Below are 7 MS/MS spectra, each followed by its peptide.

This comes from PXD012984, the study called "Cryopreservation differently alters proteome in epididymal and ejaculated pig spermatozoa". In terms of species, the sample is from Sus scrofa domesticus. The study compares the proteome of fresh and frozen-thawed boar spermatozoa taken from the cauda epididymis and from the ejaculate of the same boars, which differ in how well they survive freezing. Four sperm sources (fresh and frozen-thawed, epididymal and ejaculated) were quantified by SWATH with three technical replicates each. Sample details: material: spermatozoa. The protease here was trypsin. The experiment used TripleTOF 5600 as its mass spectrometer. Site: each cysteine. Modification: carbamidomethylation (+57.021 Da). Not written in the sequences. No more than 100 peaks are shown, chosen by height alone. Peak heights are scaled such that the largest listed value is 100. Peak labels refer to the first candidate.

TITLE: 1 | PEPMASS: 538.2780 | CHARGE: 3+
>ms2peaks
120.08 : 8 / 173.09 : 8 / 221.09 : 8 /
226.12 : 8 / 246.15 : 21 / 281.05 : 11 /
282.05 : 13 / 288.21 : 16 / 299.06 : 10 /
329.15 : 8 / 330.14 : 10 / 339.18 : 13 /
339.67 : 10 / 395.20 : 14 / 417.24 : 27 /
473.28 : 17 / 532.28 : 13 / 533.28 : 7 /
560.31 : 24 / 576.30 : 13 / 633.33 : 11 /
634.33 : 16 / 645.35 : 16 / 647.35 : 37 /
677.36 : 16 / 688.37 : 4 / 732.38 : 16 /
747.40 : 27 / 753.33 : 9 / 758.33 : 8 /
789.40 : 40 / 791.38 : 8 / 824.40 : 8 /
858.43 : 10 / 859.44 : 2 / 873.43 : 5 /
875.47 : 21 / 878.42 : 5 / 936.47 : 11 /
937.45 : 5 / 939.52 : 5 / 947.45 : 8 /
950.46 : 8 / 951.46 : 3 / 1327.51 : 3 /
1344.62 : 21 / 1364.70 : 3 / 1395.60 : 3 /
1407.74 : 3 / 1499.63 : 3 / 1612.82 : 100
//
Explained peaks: imm F (120.08), y2 (288.21), b6++ (339.18), y7++ (395.20), y3 (417.24), parent-H2O+++ (532.28), y5 (645.35), y6 (732.38), y7 (789.40), b7 (824.40), y8 (936.47), b9-H2O (950.46), b9-H2O isotope (951.46)
Candidate: THRGPQFGSEVELR
Assignment confidence: 0.90
Modifications: none; Calculated mass: 1611.8118 Da; Matched intensity: 28%; Neutral mass: 1611.812 Da

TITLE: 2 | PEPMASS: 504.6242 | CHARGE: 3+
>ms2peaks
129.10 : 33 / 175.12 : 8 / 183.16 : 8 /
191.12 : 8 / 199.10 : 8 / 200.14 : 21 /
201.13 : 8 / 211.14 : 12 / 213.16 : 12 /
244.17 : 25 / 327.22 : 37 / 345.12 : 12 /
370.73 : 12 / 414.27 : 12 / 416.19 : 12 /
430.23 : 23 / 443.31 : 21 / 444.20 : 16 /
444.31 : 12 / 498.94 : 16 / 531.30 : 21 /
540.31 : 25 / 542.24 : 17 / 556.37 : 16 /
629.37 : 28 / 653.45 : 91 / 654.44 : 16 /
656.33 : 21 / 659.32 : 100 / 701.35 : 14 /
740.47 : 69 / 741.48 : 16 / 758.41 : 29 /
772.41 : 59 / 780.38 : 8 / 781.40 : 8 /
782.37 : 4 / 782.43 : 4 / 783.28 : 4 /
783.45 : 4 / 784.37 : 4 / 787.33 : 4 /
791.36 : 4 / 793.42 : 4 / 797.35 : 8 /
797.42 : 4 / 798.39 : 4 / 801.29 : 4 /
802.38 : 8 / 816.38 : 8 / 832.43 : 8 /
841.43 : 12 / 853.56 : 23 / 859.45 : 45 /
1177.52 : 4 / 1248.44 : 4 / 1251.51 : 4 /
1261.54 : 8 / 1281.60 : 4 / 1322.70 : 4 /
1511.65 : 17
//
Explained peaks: y1-H2O (129.10), b2-NH3 (199.10), int(AK) (200.14), int(VL) (213.16), y2 (244.17), y6++ (327.22), b8++ (430.23), y4 (443.31), int(PCSV) (444.20), y4 isotope (444.31), b5-H2O (542.24), y5 (556.37), y6 (653.45), b6 (659.32), y7 (740.47), b7 (772.41), b8-H2O (841.43), y8 (853.56), b8 (859.45)
Candidate: KSPCSVLSPIAKPK
Assignment confidence: 0.90
Modifications: only the fixed ones; Calculated mass: 1510.8541 Da; Matched intensity: 60%; Neutral mass: 1510.851 Da

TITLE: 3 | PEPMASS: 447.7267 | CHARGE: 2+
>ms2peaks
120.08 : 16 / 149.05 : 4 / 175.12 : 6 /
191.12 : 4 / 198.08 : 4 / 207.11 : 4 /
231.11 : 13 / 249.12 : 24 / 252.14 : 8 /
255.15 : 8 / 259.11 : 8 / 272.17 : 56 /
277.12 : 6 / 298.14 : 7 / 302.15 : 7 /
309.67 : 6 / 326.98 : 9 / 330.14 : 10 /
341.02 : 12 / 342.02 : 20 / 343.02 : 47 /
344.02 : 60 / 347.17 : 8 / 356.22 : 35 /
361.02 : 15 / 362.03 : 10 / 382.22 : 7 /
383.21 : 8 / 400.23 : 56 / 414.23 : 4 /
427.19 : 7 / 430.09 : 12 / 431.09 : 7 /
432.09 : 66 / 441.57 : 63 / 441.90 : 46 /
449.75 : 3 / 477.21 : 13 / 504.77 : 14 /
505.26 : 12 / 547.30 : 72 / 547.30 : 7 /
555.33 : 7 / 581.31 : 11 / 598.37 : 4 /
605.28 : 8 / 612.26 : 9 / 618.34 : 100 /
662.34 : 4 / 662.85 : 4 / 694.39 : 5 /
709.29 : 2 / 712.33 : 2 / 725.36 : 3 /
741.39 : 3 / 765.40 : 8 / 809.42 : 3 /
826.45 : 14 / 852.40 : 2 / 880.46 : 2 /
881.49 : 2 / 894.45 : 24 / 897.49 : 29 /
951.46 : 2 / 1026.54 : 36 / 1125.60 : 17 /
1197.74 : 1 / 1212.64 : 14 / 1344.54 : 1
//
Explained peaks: imm F (120.08), y1 (175.12), a2 (249.12), y2-NH3 (255.15), b2-H2O (259.11), y2 (272.17), b2 (277.12), y5++ (309.67), b3-H2O (330.14), int(AFQ) (347.17), y3-H2O (382.22), y6++ (383.21), y3 (400.23), b4-H2O (477.21), y4 (547.30), b5-H2O (605.28), y5 (618.34), y6 (765.40), parent (894.45)
Candidate: EFAFQPR
Assignment confidence: 0.99
Modifications: none; Calculated mass: 893.4396 Da; Matched intensity: 40%; Neutral mass: 893.439 Da

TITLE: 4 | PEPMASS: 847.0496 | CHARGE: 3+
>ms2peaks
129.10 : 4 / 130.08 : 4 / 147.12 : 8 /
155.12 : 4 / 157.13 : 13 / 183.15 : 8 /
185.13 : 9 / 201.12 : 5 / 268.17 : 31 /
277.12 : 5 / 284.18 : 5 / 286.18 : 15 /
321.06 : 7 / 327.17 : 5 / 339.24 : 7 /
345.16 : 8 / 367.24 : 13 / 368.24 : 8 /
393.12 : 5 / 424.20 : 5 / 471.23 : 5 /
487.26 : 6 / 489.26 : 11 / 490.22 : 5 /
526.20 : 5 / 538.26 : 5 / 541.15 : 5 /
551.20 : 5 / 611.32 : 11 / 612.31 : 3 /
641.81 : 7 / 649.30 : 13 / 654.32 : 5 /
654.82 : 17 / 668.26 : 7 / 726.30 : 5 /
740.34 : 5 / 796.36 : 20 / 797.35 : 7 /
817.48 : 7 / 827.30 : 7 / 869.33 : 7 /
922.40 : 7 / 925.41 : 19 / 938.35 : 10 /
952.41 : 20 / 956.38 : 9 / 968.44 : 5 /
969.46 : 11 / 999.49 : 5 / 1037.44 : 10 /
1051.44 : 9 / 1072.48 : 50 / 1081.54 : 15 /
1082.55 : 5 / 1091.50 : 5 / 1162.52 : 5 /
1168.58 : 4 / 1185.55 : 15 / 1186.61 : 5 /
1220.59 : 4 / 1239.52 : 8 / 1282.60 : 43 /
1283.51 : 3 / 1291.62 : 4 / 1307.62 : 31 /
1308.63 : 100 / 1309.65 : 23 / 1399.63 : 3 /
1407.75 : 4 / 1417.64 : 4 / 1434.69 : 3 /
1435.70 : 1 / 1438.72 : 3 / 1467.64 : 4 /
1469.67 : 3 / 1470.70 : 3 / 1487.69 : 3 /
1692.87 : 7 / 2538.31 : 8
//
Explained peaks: y1-H2O (129.10), y1-NH3 (130.08), a2 (157.13), b2 (185.13), b3 (345.16), int(PIFE) (487.26), int(CCYG) (541.15), y11++ (641.81), y6 (649.30), b5 (668.26), y7 (796.36), b8 (869.33), y8 (925.41), b9-H2O (938.35), b9 (956.38), b10-H2O (1051.44), y9 (1072.48), y10 (1185.55), b12-H2O (1239.52), y11 (1282.60), b14 (1467.64), y13 (1470.70)
Candidate: AICCYGSGSLSTPIFEFCGADVK
Assignment confidence: 0.99
Modifications: only the fixed ones; Calculated mass: 2538.1229 Da; Matched intensity: 34%; From protein: Thioredoxin domain-containing protein 8 (TXNDC8, A0A8D0J108); Neutral mass: 2538.127 Da

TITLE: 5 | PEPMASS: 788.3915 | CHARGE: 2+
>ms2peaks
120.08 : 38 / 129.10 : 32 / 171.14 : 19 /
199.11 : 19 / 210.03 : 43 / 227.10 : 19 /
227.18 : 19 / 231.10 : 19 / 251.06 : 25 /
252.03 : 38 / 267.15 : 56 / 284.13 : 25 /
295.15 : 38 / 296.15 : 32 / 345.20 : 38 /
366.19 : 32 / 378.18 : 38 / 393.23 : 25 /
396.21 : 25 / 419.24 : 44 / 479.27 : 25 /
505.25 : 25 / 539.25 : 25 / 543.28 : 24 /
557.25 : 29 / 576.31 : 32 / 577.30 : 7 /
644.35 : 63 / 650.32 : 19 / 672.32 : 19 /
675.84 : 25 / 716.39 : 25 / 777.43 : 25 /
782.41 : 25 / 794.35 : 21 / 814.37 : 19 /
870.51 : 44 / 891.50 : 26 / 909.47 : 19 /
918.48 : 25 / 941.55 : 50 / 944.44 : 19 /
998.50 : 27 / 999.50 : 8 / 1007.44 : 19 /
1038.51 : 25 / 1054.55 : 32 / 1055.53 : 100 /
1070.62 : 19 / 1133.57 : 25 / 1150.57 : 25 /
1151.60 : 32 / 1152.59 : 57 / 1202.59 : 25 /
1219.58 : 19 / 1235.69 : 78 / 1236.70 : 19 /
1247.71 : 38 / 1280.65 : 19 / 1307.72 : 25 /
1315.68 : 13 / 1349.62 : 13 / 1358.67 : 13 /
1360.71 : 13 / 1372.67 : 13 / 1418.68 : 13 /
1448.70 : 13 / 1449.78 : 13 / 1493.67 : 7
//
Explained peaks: imm F (120.08), b2 (227.18), y3 (419.24), y6 (782.41), y8 (998.50), y8 isotope (999.50), y9-NH3 (1038.51), y9 (1055.53), y10 (1202.59), y11 (1349.62)
Candidate: ILM[Oxidation]FGDTSYIPFR
Assignment confidence: 0.90
Modifications: oxidation on M3; Calculated mass: 1574.7803 Da; Matched intensity: 17%; Neutral mass: 1574.768 Da

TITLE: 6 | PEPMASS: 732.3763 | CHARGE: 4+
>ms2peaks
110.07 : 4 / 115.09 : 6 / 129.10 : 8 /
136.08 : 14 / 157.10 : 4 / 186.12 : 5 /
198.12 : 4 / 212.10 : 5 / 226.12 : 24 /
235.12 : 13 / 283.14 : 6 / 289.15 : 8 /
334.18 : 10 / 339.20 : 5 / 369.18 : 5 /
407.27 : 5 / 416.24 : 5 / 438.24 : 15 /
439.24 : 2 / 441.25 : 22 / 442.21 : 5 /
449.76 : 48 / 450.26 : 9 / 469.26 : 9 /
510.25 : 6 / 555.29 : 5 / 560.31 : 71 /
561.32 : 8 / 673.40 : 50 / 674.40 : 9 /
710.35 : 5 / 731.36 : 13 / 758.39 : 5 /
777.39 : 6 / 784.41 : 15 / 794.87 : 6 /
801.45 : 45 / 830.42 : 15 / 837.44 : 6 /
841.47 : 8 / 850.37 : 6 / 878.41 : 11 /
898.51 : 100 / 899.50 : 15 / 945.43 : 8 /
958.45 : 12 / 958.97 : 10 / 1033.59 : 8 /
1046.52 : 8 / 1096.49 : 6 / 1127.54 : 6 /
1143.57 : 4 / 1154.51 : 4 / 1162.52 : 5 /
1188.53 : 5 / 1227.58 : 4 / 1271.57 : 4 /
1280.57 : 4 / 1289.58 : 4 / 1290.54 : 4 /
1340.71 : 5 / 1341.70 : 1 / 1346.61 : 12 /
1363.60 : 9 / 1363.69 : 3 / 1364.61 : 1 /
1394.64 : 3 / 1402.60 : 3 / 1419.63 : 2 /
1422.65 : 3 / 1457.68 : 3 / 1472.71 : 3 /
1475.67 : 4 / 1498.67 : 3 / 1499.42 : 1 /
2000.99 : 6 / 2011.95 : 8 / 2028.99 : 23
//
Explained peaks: imm H (110.07), imm Y (136.08), int(GK) (186.12), int(PQ) (226.12), int(PH) (235.12), b3 (334.18), int(IPQ) (339.20), y8-NH3++ (441.25), y8++ (449.76), y5 (560.31), y5 isotope (561.32), y6 (673.40), b14++ (794.87), y7 (801.45), b7 (830.42), y8 (898.51), b8 (945.43), b18++ (958.45), b21++ (1127.54), b10 (1188.53), b11-H2O (1271.57), b11 (1289.58), b12 (1346.61), b13-NH3 (1457.68), a19 (2000.99), b19-NH3 (2011.95), b19 (2028.99)
Candidate: LGYYPHVDENTGKNVNGGIPQLGSLQR
Assignment confidence: 0.90
Modifications: none; Calculated mass: 2925.4733 Da; Matched intensity: 64%; From protein: Hyaluronidase (SPAM1, A0A8D0XRK2); Neutral mass: 2925.476 Da

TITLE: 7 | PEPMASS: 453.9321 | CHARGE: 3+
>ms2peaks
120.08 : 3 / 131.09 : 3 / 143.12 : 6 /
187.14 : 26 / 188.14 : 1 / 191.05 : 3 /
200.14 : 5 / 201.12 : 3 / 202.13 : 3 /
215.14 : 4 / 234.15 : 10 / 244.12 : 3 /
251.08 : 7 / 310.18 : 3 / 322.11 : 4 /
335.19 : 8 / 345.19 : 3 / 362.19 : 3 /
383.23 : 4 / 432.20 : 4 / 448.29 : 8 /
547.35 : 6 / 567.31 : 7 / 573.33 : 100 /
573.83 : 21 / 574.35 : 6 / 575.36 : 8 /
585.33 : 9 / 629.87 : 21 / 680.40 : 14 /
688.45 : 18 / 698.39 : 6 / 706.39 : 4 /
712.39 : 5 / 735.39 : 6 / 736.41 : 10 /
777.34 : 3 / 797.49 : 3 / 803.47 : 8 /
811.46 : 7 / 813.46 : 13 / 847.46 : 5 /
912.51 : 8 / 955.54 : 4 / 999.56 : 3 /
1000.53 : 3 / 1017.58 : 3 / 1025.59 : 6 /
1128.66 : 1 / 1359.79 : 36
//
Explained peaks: a2 (187.14), b2 (215.14), y2 (234.15), y3 (335.19), y5 (547.35), y10++ (573.33), y10++ isotope (573.83), y11++ (629.87), parent++ (680.40), b7 (813.46), b8 (912.51), b9 (1025.59), parent (1359.79)
Candidate: TLDDRVLVITSK
Assignment confidence: 0.99
Modifications: none; Calculated mass: 1358.7769 Da; Matched intensity: 60%; Neutral mass: 1358.774 Da